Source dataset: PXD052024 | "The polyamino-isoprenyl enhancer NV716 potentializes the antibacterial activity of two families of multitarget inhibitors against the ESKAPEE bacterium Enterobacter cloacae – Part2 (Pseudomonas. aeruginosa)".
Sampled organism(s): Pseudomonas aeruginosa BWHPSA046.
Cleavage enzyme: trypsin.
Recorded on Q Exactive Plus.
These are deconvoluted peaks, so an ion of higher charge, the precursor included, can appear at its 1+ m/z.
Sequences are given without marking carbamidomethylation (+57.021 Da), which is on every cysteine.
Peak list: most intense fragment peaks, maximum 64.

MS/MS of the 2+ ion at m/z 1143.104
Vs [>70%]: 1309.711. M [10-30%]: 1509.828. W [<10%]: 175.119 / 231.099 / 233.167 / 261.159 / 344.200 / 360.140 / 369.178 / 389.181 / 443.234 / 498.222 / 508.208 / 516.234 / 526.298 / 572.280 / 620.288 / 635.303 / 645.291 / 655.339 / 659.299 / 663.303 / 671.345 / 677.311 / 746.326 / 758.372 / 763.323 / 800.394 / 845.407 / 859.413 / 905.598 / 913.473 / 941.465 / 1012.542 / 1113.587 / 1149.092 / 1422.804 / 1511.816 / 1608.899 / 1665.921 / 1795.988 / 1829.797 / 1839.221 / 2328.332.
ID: unassigned
Measured neutral mass: 2284.193 Da